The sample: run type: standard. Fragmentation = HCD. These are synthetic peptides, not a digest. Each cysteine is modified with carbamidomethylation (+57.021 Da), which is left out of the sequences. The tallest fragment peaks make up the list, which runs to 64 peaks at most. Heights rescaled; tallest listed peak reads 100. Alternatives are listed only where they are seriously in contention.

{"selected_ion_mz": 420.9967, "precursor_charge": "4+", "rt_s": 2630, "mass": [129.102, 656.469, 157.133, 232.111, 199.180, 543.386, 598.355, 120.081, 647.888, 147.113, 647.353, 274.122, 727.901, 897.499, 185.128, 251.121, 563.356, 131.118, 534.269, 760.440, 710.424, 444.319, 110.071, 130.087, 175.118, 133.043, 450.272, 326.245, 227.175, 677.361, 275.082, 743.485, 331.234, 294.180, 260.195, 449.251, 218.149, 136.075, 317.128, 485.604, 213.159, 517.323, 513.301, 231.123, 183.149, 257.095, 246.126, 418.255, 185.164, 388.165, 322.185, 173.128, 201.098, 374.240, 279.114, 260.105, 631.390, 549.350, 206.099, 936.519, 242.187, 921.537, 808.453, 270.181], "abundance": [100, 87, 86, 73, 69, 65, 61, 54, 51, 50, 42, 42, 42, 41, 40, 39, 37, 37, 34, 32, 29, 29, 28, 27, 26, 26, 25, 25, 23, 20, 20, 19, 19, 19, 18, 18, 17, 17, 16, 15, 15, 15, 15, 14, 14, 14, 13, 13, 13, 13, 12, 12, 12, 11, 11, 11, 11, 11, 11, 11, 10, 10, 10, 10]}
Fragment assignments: 147.113 = y1 +K | 260.195 = y2 +L | 374.240 = y3 +N | 534.269 = y4 +C | 647.353 = y5 +L | 760.440 = y6 +L | 897.499 = y7 +H | 449.251 = y7++ | 513.301 = y8++ +K | 598.355 = y10++ +GL | 647.888 = y11++ +V | 727.901 = y12++ +C | 485.604 = y12+++ | 227.175 = b2 +LL | 921.537 = b8 | 129.102 = y1-H2O | 130.087 = y1-NH3 | 242.187 = y2-H2O | 199.180 = a2 | 270.181 = VGL internal | 317.128 = CVG internal | 388.165 = LCN internal | 110.071 = imm. H | 133.043 = imm. C(cam)
Ranked matches:
* LLCVGLKHLLCNLK: 99%
Modifications: only the fixed ones
Chemical formula: C75H133N21O18S2
Theoretical neutral mass: 1679.9579 Da
Explained intensity: 42%
Precursor neutral mass: 1679.958 Da